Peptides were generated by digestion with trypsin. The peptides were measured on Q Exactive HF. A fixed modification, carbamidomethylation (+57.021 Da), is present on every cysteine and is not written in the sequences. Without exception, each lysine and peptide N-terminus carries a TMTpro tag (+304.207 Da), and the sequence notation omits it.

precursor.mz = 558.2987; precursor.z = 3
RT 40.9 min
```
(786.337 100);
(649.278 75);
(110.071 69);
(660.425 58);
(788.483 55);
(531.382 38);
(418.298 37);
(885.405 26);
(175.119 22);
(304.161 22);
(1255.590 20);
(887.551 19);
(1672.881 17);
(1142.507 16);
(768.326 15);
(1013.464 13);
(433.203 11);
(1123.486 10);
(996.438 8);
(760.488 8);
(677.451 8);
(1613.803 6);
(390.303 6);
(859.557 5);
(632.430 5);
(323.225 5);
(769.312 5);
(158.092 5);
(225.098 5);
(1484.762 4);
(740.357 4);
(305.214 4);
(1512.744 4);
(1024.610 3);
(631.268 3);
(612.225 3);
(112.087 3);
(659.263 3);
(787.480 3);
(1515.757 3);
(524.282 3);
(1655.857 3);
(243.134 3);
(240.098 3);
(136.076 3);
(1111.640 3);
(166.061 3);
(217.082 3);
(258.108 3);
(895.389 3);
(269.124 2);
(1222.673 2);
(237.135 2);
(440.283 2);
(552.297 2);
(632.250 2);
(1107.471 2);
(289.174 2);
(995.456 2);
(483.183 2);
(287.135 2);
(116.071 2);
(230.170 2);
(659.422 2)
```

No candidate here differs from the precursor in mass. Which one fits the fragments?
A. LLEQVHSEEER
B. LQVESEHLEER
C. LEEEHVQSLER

Best fit: A
Matches (b and y ions) = 16 for A, 5 for B and 4 for C.

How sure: very high
Peaks accounted for: immonium H 110.071 | immonium R-NH3 112.087 | y1-NH3 158.092 | y1 175.119 | int(SE) 217.082 | int(HS) 225.098 | int(VH) 237.135 | int(EQ-H2O) 240.098 | int(LE) 243.134 | int(EQ) 258.108 | y2-NH3 287.135 | y2 304.161 | tag ion 305.214 | a1 390.303 | b1 418.298 | y3 433.203 | int(HSEE) 483.183 | b2 531.382 | parent-H2O³⁺ 552.297 | y5-H2O 631.268 | y5-NH3 632.250 | a3 632.430 | y5 649.278 | b3 660.425 | a4 760.488 | y6-H2O 768.326 | y6-NH3 769.312 | y6 786.337 | b4 788.483 | a5 859.557 | y7 885.405 | b5 887.551 | y8-H2O 995.456 | y8-NH3 996.438 | y8 1013.464 | b6 1024.610 | b7 1111.640 | y9 1142.507 | b8-H2O 1222.673 | y10 1255.590 | parent 1672.881